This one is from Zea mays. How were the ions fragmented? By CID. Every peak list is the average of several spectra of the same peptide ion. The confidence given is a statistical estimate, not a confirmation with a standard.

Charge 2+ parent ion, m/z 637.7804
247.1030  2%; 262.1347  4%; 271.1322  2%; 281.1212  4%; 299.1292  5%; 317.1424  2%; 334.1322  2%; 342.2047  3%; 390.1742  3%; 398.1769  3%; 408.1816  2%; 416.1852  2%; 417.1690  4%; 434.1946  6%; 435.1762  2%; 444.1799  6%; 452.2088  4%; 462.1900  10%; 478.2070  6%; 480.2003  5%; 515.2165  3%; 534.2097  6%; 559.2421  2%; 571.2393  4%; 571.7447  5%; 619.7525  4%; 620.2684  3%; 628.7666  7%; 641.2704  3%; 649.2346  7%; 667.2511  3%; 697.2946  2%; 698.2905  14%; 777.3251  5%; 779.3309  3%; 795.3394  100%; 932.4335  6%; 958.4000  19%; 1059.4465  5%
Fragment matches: 262.13 (y2) | 478.21 (y4) | 641.27 (y5) | 698.29 (y6) | 795.34 (y7) | 398.18 (y7²⁺) | 958.40 (y8) | 1059.45 (y9) | 317.14 (b4) | 480.20 (b5) | 777.33 (y7-H2O) | 571.74 (y10-H2O²⁺) | 299.13 (b4-H2O) | 462.19 (b5-H2O) | 559.24 (b6-H2O) | 779.33 (b8-H2O) | 452.21 (a5) | 628.77 (precursor-H2O²⁺) | 534.21 (int. PGYTD) | 649.23 (int. PGYTDD)
Interpretation: GGTTYPGYTDDK
Posterior probability: 0.99
Monoisotopic mass: 1273.5463 Da; Bonds covered: 7 of 11; Order not fixed by the main ion series: G1-T3, T9-D10, D11-K12